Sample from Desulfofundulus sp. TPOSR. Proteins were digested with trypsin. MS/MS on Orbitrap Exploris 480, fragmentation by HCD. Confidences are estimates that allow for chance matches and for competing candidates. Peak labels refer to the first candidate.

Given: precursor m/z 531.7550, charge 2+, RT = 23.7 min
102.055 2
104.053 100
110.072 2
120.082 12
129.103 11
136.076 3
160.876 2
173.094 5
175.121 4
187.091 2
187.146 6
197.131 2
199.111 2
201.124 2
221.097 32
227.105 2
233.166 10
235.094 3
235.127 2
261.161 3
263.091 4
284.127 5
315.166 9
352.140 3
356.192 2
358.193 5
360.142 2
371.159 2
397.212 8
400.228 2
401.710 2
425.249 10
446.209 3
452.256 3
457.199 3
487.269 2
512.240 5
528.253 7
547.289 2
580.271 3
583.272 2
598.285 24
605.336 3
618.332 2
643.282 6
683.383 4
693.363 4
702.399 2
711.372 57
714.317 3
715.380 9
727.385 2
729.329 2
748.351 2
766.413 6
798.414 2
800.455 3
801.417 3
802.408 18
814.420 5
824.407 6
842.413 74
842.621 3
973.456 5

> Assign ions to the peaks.
y_2 +MA at 221.097; y_3 +M at 352.140; y_7 at 748.351; b_3 +KAD at 315.166; b_5^2 +PG at 235.127; b_6 +E at 598.285; b_7 +L at 711.372; b_7^2 at 356.192; b_8 +M at 842.413; b_9 +M at 973.456; b_6-H2O at 580.271; b_7-H2O at 693.363; b_8-H2O at 824.407; a_8 at 814.420; internal MM-CO at 235.094; internal MM at 263.091; internal ADP at 284.127; internal PGEL at 397.212; internal PGELM at 528.253; E immonium at 102.055; M immonium at 104.053

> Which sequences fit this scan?
KADPGELMMA
Posterior probability: 99%